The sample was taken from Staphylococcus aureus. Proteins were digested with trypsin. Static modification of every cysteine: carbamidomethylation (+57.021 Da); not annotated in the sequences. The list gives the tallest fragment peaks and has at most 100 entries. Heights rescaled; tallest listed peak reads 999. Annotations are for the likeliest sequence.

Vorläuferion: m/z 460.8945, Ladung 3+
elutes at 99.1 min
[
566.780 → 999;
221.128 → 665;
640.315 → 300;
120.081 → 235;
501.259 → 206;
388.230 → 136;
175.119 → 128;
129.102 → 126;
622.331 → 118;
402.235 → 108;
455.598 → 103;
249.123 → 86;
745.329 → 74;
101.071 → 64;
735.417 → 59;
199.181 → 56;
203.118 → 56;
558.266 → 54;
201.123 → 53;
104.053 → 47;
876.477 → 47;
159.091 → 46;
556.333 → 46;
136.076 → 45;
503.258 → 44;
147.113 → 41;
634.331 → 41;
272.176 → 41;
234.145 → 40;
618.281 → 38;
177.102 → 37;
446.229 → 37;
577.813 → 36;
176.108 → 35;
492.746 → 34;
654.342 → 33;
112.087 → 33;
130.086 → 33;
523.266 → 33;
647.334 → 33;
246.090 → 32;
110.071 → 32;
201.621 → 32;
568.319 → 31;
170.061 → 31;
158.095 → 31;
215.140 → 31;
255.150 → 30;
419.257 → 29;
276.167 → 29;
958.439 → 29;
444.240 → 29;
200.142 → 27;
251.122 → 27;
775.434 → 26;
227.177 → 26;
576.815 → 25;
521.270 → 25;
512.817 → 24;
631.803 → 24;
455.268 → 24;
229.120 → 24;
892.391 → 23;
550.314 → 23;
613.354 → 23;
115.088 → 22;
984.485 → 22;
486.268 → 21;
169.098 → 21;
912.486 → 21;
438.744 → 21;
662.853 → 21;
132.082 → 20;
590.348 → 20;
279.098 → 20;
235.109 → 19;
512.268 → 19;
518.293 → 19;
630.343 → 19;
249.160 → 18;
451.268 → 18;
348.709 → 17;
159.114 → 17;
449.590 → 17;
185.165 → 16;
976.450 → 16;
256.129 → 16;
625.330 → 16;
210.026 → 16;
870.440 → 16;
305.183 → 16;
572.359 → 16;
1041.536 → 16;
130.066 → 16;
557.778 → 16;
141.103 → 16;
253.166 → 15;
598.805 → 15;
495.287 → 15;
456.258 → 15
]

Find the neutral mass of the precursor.
In daltons, 1379.662, from (m/z − 1.00728) × 3.

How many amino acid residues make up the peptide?
Length: 11 residues.

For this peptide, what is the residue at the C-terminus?
R = arginine.

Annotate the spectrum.
y1 +R 175.119 | y3 +VN 388.230 | y4 +D 503.258 | y5 +D 618.281 | y7^2+ +LR 444.240 | y8^2+ +N 501.259 | y9^2+ +M 566.780 | y10^2+ +F 640.315 | b2 +TF 249.123 | y1-NH3 158.095 | y7-NH3 870.440 | y8-NH3 984.485 | y8-NH3^2+ 492.746 | y9-H2O^2+ 557.778 | y9-NH3^2+ 558.266 | y10-NH3^2+ 631.803 | a2 221.128 | internal MN 246.090 | immonium M 104.053 | immonium R-NH3 112.087 | immonium F 120.081

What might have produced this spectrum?
TFMNLRDDVNR, confident, 99%

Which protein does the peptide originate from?
Isoleucine--tRNA ligase (ileS, P41972), residues 800 to 810 (shared; other genes: 2).

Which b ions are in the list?
b2.

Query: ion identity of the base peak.
m/z 566.780 is y9^2+: the last 9 residues (MNLRDDVNR), charge 2+.

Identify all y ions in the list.
y1, y3, y4, y5, y7, y8, y9 and y10.